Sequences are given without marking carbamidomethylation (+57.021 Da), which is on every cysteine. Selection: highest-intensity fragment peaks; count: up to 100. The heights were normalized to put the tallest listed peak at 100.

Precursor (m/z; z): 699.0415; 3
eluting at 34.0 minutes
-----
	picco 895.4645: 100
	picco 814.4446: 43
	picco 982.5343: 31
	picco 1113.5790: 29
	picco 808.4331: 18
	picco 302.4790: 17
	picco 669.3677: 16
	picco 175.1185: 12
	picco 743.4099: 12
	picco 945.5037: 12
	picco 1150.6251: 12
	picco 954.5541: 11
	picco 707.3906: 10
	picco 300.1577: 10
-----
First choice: IRVSTDAAPAPAHTFSQGIR
Match confidence: good
Other contenders: none
Elemental formula: C91H147N29O28; Monoisotopic mass: 2094.0970 Da; Precursor mass error: +2.7 ppm; Matched intensity: 84%; Cleavages seen: 7 of 19; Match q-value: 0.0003; From protein: RidA family protein (NMQ05_05565, A0ACD4B9K1); Measured neutral mass: 2094.103 Da; Residues whose order the peaks leave open: I1-A7, P9-A10, P11-A12, F15-I19
Peak annotations: 175.12 = y1, 707.39 = y6, 808.43 = y7, 945.50 = y8, 1113.58 = y10, 743.41 = b7, 814.44 = b8, 982.53 = b10, 1150.63 = b12, 895.46 = b18-H2O(2+)

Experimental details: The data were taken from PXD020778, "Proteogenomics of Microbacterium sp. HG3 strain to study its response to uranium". The sample comes from Microbacterium sp. Conditions of this sample: strain: HG3. Proteins were proteolysed with trypsin. Acquisition was done on Q Exactive HF.